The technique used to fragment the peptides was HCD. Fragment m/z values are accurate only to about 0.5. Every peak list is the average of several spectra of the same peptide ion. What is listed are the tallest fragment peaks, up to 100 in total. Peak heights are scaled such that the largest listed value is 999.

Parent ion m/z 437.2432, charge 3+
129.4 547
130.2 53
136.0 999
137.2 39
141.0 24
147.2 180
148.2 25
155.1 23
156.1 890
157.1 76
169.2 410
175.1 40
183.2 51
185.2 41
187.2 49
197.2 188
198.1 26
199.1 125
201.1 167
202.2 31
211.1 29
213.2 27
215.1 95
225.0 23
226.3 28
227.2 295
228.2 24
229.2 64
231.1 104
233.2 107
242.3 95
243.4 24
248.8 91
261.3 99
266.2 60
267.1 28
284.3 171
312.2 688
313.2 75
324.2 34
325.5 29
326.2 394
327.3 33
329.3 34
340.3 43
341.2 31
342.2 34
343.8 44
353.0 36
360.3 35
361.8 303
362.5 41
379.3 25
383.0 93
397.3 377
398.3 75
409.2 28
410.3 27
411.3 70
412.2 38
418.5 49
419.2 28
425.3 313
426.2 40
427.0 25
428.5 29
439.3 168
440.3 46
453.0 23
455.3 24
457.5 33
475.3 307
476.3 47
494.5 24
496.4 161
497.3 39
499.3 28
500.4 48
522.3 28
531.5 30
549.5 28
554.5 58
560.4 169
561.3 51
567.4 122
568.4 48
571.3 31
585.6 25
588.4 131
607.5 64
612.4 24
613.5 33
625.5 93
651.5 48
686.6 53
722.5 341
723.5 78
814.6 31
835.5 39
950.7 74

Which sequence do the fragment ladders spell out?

The precursor is at m/z 437.2432, its charge is 3+, and its neutral mass is 1308.708 Da.

y-ion series, C-terminus onward, starting at 19.018 (water plus a proton):
y1 156.1: +137.1 = H
y2 284.3: +128.2 = K/Q
y3 397.3: +113.0 = L/I
y4 496.4: +99.1 = V
y5 625.5: +129.1 = E
y6 722.5: +97.0 = P
y7 835.5: +113.0 = L/I
y8 950.7: +115.2 = D
MH+ minus the last y ion: 359.0 = a gap that this step does not resolve

The b ladder begins at 1.007 (a proton) and is read from the N-terminus:
b2 261.3: +260.3 = a gap that may be E + M, or F + L/I, or L/I + M(+15.99), or P + Y (this step gives no order)
b3 360.3: +99.0 = V
b4 475.3: +115.0 = D
b5 588.4: +113.1 = L/I

Putting the steps together: [260.3]VDLPEVL(K/Q)H. This is not a full sequence. L is written for L/I.

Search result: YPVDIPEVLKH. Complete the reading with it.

260.3 = YP (calculated 260.116)
The whole peptide comes to 1308.708 Da, against 1308.708 measured.

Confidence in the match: 99%
Annotation: y1 +H = 156.1 | y2 +K = 284.3 | y3 +L = 397.3 | y4 +V = 496.4 | y4++ = 248.8 | y5 +E = 625.5 | y6 +P = 722.5 | y6++ = 361.8 | y7 +I = 835.5 | y8 +D = 950.7 | y10+++ +PV = 383.0 | b2 +YP = 261.3 | b3 +V = 360.3 | b4 +D = 475.3 | b5 +I = 588.4 | y3-H2O = 379.3 | b3-H2O = 342.2 | a2 = 233.2 | a5 = 560.4 | y3 M+1 = 398.3 | b4 M+1 = 476.3 | y4 M+1 = 497.3 | y6 M+1 = 723.5